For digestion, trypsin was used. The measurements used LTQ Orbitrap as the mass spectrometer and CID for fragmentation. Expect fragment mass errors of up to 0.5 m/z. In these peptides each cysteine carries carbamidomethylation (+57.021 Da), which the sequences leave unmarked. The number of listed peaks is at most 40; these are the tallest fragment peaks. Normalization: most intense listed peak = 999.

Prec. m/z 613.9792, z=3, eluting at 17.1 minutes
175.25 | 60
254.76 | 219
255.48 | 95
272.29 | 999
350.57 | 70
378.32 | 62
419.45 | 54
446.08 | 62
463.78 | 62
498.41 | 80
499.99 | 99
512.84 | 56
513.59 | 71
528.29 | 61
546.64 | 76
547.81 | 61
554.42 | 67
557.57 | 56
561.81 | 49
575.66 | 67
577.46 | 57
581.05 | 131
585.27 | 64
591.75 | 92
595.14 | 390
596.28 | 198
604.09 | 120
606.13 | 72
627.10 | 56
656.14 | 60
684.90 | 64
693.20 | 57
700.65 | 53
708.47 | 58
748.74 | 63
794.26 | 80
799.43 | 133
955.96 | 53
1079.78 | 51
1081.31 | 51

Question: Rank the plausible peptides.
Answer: NKTKIDALDVDEAHDR - firm

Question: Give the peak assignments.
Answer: 175.25 (y1) | 498.41 (y4) | 627.10 (y5) | 684.90 (y12^2) | 799.43 (y14^2) | 585.27 (b5) | 561.81 (y10-18^2) | 499.99 (y13^3 or b9^2)

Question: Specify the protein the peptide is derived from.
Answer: ATP-dependent zinc metalloprotease FtsH (ftsH, A0A2T5IPB1), residues 415 to 430.

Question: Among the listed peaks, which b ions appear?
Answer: b5.

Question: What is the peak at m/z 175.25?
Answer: m/z: 175.25 | Ion: y1 | Description: the last residue (R), charge 1+